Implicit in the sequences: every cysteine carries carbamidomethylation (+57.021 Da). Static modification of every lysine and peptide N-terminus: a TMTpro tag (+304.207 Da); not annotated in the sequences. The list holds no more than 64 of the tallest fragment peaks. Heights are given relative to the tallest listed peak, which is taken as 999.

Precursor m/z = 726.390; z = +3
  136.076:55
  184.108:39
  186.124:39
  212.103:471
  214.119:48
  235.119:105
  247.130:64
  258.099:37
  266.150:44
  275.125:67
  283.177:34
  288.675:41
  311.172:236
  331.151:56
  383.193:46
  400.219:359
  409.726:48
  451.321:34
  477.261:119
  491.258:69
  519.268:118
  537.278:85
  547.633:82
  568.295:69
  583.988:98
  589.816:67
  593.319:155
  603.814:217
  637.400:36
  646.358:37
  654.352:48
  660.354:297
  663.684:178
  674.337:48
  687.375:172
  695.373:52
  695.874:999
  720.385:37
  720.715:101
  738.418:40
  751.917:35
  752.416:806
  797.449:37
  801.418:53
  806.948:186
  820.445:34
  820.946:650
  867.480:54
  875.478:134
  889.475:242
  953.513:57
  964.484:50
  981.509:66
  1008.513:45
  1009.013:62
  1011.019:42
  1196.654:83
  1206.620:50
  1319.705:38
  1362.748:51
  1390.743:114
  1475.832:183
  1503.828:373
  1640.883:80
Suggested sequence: RDQNYPGAIAIHHPNVA [0.99]
Modified residues: only the fixed ones; Monoisotopic mass: 2176.1462 Da; Bond coverage: 10 of 16; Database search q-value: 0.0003; Organism: Achromobacter lyticus; Observed mass: 2176.148 Da; Specificity: one end was not made by the enzyme; Order not shown by the fragments: R1-D2, Q3-N4, P6-G7, P14-A17
Interpreted peaks: y4 400.219; y5 537.278; y6 674.337; y12 1196.654; y15++ 801.418; b2++ 288.675; b4++ 409.726; b5 981.509; b5++ 491.258; b7++ 568.295; b8 1206.620; b8++ 603.814; b9 1319.705; b9++ 660.354; b10 1390.743; b10++ 695.874; b11 1503.828; b11++ 752.416; b12 1640.883; b12++ 820.946; b13++ 889.475; y4-NH3 383.193; b3-NH3 687.375; b5-NH3 964.484; a5 953.513; a10 1362.748; a11 1475.832; p-H2O+++ 720.385; p-NH3+++ 720.715; int(PN-CO) 184.108; int(NV-CO) 186.124; int(PN) 212.103; int(NV) 214.119; int(HP) 235.119; int(HH-CO) 247.130; int(HH) 275.125; int(PNV) 311.172; imm Y 136.076

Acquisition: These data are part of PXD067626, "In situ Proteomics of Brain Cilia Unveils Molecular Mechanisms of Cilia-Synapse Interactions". The material is from Mus musculus. Experimental condition: extract: streptavidin-enriched biotinylated proteins; fraction: fraction 5. The proteins were cleaved with trypsin. Frag. method: HCD.